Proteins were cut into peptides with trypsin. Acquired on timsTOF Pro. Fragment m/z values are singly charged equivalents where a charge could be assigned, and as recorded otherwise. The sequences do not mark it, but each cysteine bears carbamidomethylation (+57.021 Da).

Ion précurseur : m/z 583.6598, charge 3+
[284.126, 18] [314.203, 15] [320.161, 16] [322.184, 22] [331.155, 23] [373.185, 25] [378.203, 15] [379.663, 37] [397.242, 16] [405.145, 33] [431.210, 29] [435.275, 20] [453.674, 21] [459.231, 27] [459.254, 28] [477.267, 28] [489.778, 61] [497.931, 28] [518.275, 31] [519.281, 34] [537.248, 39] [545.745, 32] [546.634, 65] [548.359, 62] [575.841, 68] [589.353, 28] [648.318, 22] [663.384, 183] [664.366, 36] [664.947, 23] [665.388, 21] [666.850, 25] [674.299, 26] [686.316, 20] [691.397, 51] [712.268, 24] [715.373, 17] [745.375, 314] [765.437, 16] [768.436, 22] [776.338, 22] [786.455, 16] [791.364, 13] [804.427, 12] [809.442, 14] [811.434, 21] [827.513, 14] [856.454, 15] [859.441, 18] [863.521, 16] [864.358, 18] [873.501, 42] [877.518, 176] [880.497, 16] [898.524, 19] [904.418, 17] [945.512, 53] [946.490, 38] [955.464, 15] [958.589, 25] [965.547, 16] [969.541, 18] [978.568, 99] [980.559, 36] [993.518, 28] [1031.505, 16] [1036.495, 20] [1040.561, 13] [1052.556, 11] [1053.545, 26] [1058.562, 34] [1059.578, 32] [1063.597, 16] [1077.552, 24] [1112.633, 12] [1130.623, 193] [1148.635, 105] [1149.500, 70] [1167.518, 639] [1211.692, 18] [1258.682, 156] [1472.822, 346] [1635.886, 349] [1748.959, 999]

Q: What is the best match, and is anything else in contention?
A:
- IYK[hydroxyisobutyryl]SLLSLPEKEDK	90%

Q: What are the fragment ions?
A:
y6^2	373.185
y4	519.281
y5	648.318
b5	691.397
y6	745.375
y13-H2O^2	809.442
b7-H2O	873.501
y9-H2O	1040.561
y9	1058.562
y11	1258.682
y12	1472.822
y13	1635.886
parent	1748.959

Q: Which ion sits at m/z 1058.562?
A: That peak, m/z 1058.562, is y9: the last 9 residues (LSLPEKEDK), charge 1+.